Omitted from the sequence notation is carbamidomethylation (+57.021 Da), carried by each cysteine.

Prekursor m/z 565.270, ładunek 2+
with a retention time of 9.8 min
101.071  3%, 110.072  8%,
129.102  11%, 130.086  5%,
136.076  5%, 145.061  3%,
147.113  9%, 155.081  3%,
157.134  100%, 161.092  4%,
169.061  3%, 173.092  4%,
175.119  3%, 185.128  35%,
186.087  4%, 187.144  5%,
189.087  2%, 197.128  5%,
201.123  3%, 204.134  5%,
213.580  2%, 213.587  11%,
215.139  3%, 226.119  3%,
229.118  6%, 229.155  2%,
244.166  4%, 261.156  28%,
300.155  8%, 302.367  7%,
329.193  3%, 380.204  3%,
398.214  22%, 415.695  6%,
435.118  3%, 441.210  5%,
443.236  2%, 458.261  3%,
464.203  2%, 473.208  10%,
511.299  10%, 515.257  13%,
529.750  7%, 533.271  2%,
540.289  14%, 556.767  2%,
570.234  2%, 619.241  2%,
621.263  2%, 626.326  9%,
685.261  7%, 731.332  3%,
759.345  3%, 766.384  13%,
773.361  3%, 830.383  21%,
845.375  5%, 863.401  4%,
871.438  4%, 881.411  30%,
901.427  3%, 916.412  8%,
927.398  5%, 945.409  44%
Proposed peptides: {"ALDGM[+15.9949]DIHGGK": 0.99}
Elemental formula: C46H76N14O17S | Calculated monoisotopic mass: 1128.5234 Da | Share of listed intensity explained: 73% | Termini: one end was not made by the enzyme | Stretches of unproven order: none
Annotation:
101.071  3% <?>, 110.072  8% <immonium H>,
129.102  11% <y1-H2O>, 130.086  5% <y1-NH3>,
136.076  5% <?>, 145.061  3% <?>,
147.113  9% <y1>, 155.081  3% <?>,
157.134  100% <a2>, 161.092  4% <?>,
169.061  3% <?>, 173.092  4% <?>,
175.119  3% <?>, 185.128  35% <b2>,
186.087  4% <?>, 187.144  5% <?>,
189.087  2% <?>, 197.128  5% <?>,
201.123  3% <int LD-CO>, 204.134  5% <y2>,
213.580  2% <?>, 213.587  11% <?>,
215.139  3% <?>, 226.119  3% <?>,
229.118  6% <int LD>, 229.155  2% <?>,
244.166  4% <?>, 261.156  28% <y3>,
300.155  8% <b3>, 302.367  7% <?>,
329.193  3% <?>, 380.204  3% <y4-H2O>,
398.214  22% <y4>, 415.695  6% <y8++>,
435.118  3% <int DGM[+15.9949]D>, 441.210  5% <y9-CH4SO++>,
443.236  2% <?>, 458.261  3% <?>,
464.203  2% <y9-H2O++>, 473.208  10% <y9++>,
511.299  10% <y5>, 515.257  13% <?>,
529.750  7% <y10++>, 533.271  2% <precursor-CH4SO++>,
540.289  14% <?>, 556.767  2% <?>,
570.234  2% <?>, 619.241  2% <b6>,
621.263  2% <?>, 626.326  9% <y6>,
685.261  7% <?>, 731.332  3% <?>,
759.345  3% <?>, 766.384  13% <y8-CH4SO>,
773.361  3% <y7>, 830.383  21% <y8>,
845.375  5% <?>, 863.401  4% <?>,
871.438  4% <?>, 881.411  30% <y9-CH4SO>,
901.427  3% <?>, 916.412  8% <?>,
927.398  5% <y9-H2O>, 945.409  44% <y9>

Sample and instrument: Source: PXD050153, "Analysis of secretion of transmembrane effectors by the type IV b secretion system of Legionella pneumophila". Source species: Legionella pneumophila. Proteins were cut into peptides with trypsin. Precursors were fragmented using HCD; instrument: Q Exactive.